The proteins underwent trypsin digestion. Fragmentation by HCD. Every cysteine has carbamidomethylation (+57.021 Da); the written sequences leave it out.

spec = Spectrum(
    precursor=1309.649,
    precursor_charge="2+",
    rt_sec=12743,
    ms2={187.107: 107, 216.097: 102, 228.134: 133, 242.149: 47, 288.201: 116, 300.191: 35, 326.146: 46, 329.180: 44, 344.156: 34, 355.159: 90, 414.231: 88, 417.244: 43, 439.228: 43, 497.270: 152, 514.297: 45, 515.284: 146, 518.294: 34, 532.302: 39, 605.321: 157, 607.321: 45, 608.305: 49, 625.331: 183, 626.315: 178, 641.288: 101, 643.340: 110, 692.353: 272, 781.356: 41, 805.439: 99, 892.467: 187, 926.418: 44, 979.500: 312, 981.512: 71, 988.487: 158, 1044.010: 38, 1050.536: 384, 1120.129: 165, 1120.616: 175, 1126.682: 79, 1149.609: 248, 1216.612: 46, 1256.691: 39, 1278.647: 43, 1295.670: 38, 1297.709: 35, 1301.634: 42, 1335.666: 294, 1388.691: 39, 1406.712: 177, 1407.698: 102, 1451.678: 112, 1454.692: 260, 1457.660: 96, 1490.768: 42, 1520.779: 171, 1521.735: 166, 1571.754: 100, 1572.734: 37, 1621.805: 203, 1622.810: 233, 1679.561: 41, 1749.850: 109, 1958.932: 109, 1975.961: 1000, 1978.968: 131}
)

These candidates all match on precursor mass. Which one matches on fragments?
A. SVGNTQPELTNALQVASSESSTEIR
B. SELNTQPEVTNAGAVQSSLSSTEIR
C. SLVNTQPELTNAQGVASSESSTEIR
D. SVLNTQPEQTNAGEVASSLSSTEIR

(D)
Count of matched b and y ions: 8 for A, 8 for B, 12 for C and 24 for D.

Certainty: 0.99
Peak identities:
288.201 → y_2
417.244 → y_3
518.294 → y_4
605.321 → y_5
692.353 → y_6
805.439 → y_7
892.467 → y_8
979.500 → y_9
1050.536 → y_10
1149.609 → y_11
1278.647 → y_12
1335.666 → y_13
1406.712 → y_14
1520.779 → y_15
1621.805 → y_16
1749.850 → y_17
1975.961 → y_19
988.487 → y_19 2+
1216.612 → y_23 2+
187.107 → b_2
300.191 → b_3
414.231 → b_4
515.284 → b_5
643.340 → b_6
1388.691 → y_14-H2O
1958.932 → y_19-NH3
1044.010 → y_20-NH3 2+
497.270 → b_5-H2O
625.331 → b_6-H2O
626.315 → b_6-NH3
1451.678 → b_14-H2O
216.097 → int. NT
228.134 → int. LN
326.146 → int. NTQ-H2O
329.180 → int. LNT
344.156 → int. NTQ
355.159 → int. QPE
641.288 → int. PEQTNA
1622.810 → y_16 M+1